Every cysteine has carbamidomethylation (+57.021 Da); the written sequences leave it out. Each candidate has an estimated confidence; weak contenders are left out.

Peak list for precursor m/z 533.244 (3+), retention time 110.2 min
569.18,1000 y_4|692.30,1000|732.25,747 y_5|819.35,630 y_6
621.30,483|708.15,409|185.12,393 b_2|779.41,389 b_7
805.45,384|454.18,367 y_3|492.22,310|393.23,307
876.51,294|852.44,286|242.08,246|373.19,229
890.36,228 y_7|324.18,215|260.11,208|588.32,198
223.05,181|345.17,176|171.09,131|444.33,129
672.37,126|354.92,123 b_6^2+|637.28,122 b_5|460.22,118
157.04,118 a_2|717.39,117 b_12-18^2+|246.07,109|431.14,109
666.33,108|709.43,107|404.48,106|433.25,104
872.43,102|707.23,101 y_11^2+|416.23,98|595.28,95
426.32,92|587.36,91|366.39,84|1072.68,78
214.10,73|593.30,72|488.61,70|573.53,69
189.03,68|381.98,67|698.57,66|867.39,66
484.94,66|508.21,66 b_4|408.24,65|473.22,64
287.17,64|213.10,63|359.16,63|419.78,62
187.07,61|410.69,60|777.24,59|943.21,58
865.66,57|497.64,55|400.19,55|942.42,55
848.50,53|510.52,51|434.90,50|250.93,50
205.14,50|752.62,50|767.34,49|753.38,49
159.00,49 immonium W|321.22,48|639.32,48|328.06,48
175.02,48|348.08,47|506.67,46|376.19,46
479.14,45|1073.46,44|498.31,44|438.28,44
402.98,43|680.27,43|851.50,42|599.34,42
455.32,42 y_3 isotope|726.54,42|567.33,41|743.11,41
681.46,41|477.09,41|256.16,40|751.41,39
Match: LAWHEAASYDCFK (very high, 99%)
Chemical formula: C73H100N18O21S
Calculated mass: 1596.7031 Da
Matched intensity: 32%
Measured neutral mass: 1596.710 Da
Order taken from the database: L1-A2, W3-H4, C11-K13

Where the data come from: Organism of origin: Leishmania donovani. Recorded for this sample: strain: HU3; material: promastigote cells; time: mid-logarithmic growth phase; medium: RPMI with 10% fetal bovine serum and hemin. The peptides come from proteins digested with trypsin. Spectra were acquired on LTQ Orbitrap Velos. The fragment scans are low resolution (about ±0.5 m/z).